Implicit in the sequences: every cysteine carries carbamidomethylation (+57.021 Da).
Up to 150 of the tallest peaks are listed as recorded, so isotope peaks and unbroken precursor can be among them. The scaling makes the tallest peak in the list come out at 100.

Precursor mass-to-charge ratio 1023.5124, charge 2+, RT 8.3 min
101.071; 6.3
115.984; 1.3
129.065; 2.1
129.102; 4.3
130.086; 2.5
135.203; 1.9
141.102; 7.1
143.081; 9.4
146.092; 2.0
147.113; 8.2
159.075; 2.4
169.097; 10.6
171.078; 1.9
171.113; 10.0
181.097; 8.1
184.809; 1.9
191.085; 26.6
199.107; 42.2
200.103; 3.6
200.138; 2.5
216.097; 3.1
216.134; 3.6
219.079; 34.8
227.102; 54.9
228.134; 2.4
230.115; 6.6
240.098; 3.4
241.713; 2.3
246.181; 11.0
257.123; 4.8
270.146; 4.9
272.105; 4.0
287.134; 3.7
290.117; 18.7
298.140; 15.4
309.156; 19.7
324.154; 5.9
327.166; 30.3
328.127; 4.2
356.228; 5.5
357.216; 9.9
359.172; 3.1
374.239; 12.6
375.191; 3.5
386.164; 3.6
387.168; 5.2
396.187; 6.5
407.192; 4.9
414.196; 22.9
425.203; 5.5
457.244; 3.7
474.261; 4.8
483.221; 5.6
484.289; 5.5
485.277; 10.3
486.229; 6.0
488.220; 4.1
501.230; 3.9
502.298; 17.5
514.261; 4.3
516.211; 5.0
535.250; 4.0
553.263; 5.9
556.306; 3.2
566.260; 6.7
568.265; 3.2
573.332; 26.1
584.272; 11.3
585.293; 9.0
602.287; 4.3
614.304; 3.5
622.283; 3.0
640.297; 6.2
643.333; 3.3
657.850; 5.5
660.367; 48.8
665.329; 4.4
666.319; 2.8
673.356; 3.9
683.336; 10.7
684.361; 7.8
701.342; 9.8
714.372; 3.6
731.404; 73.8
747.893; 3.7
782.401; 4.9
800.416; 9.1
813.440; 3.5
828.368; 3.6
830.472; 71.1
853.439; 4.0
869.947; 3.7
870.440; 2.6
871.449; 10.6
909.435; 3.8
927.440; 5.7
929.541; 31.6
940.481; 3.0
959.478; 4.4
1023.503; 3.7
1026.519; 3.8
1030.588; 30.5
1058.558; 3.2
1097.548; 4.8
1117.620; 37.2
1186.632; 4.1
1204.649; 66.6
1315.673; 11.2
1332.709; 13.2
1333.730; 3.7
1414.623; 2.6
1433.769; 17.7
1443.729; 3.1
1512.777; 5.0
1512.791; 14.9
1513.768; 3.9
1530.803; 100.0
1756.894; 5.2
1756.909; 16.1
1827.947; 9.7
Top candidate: SMAPEPTQSSTVVASAQQVK (prob. 99%)
Modified residues: none; Theoretical neutral mass: 2045.0099 Da; Error: +0.2 ppm; Share of listed intensity explained: 79%; Bonds covered: 18 of 19; Order taken from the database: S1-M2
What each peak is: [(101.071, "imm. Q"), (129.102, "y1-H2O"), (130.086, "y1-NH3"), (141.102, "internal AP-CO"), (147.113, "y1"), (159.075, "internal AS"), (169.097, "internal AP"), (171.113, "internal VA"), (181.097, "internal PT-H2O"), (191.085, "a2"), (199.107, "internal PT"), (200.103, "internal AQ"), (200.138, "internal QV-CO"), (216.097, "internal QS"), (219.079, "b2"), (227.102, "internal PE"), (228.134, "internal QV"), (230.115, "internal TQ"), (246.181, "y2"), (257.123, "internal QQ"), (272.105, "b3-H2O"), (287.134, "internal SAQ"), (290.117, "b3"), (298.140, "internal APE"), (309.156, "internal PTQ-H2O"), (324.154, "internal PEP"), (327.166, "internal PTQ"), (356.228, "y3-H2O"), (357.216, "y3-NH3"), (359.172, "a4"), (374.239, "y3"), (387.168, "b4"), (414.196, "internal PTQS"), (425.203, "internal PEPT"), (484.289, "y4-H2O"), (488.220, "a5"), (501.230, "internal PTQSS"), (502.298, "y4"), (516.211, "b5"), (553.263, "internal PEPTQ"), (556.306, "y5-NH3"), (573.332, "y5"), (640.297, "internal PEPTQS"), (657.850, "y13-H2O^2+"), (660.367, "y6"), (714.372, "y7-NH3"), (731.404, "y7"), (813.440, "y8-NH3"), (830.472, "y8"), (869.947, "y17-H2O^2+"), (929.541, "y9"), (1030.588, "y10"), (1117.620, "y11"), (1186.632, "y12-H2O"), (1204.649, "y12"), (1315.673, "y13-NH3"), (1332.709, "y13"), (1433.769, "y14"), (1512.791, "y15-H2O"), (1530.803, "y15"), (1756.909, "y17"), (1827.947, "y18")]

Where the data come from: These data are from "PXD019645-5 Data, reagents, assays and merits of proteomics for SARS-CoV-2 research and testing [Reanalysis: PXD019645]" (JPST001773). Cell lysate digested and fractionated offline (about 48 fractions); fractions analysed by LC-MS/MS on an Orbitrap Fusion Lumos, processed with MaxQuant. Peptides were produced with trypsin as the protease. Instrument for these spectra: Orbitrap Fusion Lumos.